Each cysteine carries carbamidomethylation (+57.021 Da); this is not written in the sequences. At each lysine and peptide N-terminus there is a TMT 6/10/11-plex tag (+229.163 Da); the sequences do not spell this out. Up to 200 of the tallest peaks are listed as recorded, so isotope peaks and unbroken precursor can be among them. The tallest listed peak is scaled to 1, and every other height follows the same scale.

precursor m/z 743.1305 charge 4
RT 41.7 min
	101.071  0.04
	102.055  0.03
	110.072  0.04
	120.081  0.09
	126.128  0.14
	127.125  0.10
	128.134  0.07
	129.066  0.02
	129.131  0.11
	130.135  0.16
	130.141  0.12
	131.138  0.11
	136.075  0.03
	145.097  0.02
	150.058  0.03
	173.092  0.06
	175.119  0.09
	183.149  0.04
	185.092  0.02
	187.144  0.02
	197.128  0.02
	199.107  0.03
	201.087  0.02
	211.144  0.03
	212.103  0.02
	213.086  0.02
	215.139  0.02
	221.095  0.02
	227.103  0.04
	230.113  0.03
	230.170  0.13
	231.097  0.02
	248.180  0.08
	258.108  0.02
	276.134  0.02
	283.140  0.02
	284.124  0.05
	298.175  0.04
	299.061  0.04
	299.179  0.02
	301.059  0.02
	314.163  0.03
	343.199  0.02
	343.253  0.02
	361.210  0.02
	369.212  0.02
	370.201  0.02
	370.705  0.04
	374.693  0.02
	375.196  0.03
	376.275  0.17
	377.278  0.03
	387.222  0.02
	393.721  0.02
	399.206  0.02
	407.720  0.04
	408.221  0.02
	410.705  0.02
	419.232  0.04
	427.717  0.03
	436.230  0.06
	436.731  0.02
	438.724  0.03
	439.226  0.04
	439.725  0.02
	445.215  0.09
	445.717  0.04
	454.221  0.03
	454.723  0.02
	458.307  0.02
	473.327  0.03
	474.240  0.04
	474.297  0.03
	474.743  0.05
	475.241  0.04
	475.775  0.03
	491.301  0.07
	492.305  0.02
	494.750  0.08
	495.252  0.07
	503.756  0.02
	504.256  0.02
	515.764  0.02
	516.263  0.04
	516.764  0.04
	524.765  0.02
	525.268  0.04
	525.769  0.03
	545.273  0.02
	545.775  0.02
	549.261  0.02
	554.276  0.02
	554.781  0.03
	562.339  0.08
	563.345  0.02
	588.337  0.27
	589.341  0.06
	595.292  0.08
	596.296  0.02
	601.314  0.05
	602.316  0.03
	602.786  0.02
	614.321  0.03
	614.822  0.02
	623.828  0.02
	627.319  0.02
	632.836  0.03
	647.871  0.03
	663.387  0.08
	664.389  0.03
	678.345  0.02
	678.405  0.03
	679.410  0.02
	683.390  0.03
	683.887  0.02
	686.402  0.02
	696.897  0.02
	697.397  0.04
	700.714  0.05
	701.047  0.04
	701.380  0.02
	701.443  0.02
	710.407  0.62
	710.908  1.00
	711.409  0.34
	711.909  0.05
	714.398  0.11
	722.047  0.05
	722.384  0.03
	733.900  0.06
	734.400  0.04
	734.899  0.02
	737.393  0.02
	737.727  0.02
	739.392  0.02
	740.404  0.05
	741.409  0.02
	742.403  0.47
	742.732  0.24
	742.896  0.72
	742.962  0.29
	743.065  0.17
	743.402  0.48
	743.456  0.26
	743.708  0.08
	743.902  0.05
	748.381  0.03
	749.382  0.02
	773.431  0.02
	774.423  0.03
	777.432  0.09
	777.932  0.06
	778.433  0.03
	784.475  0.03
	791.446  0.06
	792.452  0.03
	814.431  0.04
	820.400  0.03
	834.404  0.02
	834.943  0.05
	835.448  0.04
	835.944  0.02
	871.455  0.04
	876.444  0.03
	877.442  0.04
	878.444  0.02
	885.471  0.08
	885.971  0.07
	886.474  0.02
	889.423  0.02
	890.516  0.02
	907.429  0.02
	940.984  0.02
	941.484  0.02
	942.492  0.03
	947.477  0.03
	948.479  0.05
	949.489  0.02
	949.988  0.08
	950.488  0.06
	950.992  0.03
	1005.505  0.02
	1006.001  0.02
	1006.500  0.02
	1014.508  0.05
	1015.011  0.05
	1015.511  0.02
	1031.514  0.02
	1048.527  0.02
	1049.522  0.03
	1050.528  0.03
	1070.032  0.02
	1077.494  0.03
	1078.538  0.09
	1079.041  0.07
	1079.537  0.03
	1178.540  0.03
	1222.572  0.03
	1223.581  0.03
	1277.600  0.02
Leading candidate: MLNPEGAEETDSTAGLRPLFHAVER
Estimated confidence: 0.99
Modifications: only the fixed ones
Chemical formula: C125[13C]4H206N35[15N]O42S
Calculated monoisotopic mass: 2968.4916 Da
Precursor error: +0.4 ppm
Matched intensity: 23%
Bond coverage: 13 of 24
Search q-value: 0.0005
Observed mass: 2968.493 Da
Order not shown by the fragments: P4-E5, S12-T13, G15-E24
Explained peaks:
b3 588.337
reporter ion 130.135
reporter ion 126.128
tag ion 230.170
reporter ion 130.141
reporter ion 129.131
reporter ion 131.138
reporter ion 127.125
y1 175.119
y14++ 777.432
imm(F) 120.081
y20++ 1078.538
y17++ 949.988
y16++ 885.471
y16++ 13C 885.971
reporter ion 128.134
y20++ 13C 1079.041
y14++ 13C 777.932
y17++ 13C 950.488
b3 13C 589.341
y15++ 834.943
y18++ 1014.508
y18++ 13C 1015.011
b6 871.455
b5 814.431
y15++ 13C 835.448
imm(H) 110.072
y17++ 13C2 950.992
y12++ 683.390
b7 942.492
y20++ 13C2 1079.537
imm(E) 102.055
b2 474.297
y11++ 647.871
y14++ 13C2 778.433
y22++++ 596.296
y18-H2O++ 1005.505
y18-H2O++ 13C2 1006.500
y16++ 13C2 886.474
y18++ 13C2 1015.511
b1 361.210
y17-H2O++ 940.984
y17-H2O++ 13C 941.484
y18-H2O++ 13C 1006.001
y15++ 13C2 835.944
y12++ 13C 683.887
y20-NH3++ 1070.032

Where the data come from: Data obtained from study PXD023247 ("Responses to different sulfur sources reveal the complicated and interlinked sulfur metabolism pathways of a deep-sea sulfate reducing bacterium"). The sample was taken from Oceanidesulfovibrio marinus. Experimental condition: run type: fraction series; strain: CS1; material: cells. Proteins were proteolysed with trypsin. Mass spectrometer: Q Exactive Plus. Fragmentation method: HCD.